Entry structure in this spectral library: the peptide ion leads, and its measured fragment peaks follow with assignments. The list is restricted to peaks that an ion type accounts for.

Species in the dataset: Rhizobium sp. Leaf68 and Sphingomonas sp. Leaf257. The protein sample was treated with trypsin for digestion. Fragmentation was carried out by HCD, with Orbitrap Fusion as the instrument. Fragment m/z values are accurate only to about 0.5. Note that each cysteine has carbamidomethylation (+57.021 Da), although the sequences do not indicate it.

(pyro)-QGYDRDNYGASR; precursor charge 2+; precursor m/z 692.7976
136.13 8 imm Y
175.12 24 y(1)+
262.18 9 y(2)+
333.18 7 y(3)+
390.25 13 y(4)+
469.87 100 y(8)++
526.85 11 b(9)++
553.28 16 y(5)+
586.31 8 b(5)-NH3+
667.31 38 y(6)+
668.36 12 y(6)+ isotope
683.98 55 parent-H2O++
718.32 32 b(6)+
782.37 17 y(7)+
815.23 8 b(7)-NH3+
832.31 9 b(7)+
1052.34 9 b(9)+
Certainty: 99%

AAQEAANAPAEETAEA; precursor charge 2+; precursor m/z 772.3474
201.08 100 y(2)-H2O+
219.08 15 y(2)+
271.15 15 b(3)+
290.12 8 y(3)+
383.13 12 b(4)-NH3+
400.24 18 b(4)+
453.24 8 b(5)-H2O+
454.22 10 b(5)-NH3+
471.20 24 b(5)+
542.30 28 b(6)+
639.30 17 b(7)-NH3+
656.29 19 b(7)+
710.39 39 b(8)-NH3+
727.33 51 b(8)+
799.36 11 y(8)-H2O+
817.37 27 y(8)+
Certainty: 99%

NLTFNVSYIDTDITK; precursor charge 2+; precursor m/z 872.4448
120.14 12 imm F
200.14 100 a(2)+
211.09 19 b(2)-NH3+
228.15 89 b(2)+
248.15 24 y(2)+
311.18 70 b(3)-H2O+
329.19 45 b(3)+
361.22 14 y(3)+
458.26 18 b(4)-H2O+ or y(4)-H2O+
476.25 13 y(4)+ or b(4)+
528.25 15 y(9)++
573.32 12 b(5)-NH3+
577.38 34 y(5)+
590.42 10 b(5)+
671.40 9 b(6)-H2O+
672.35 20 b(6)-NH3+
689.27 25 b(6)+
690.39 10 b(6)+ isotope
692.38 33 y(6)+
805.44 27 y(7)+
806.45 10 y(7)+ isotope
968.47 35 y(8)+
969.48 12 y(8)+ isotope
1055.55 89 y(9)+
1056.51 31 y(9)+ isotope
Certainty: 98%

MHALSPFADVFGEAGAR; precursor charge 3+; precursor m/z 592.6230
120.10 36 imm F
175.12 11 y(1)+
269.09 11 b(2)+
303.23 11 y(3)+
319.20 15 b(6)++
340.13 13 b(3)+
354.26 7 y(7)++
374.25 26 y(4)+
428.30 12 b(8)++
453.32 8 b(4)+
485.73 14 b(9)++
503.28 17 y(5)+
522.27 16 b(5)-H2O+
540.32 28 b(5)+
560.33 81 y(6)+
561.30 12 y(6)+ isotope
707.34 100 y(7)+
708.33 21 y(7)+ isotope
737.61 30 b(14)++
784.43 12 b(7)+
785.43 5 b(7)+ isotope
788.59 5 y(8)-H2O+
806.45 8 y(8)+
921.47 8 y(9)+
970.49 33 b(9)+
971.49 10 b(9)+ isotope
1069.52 7 b(10)+
Certainty: 99%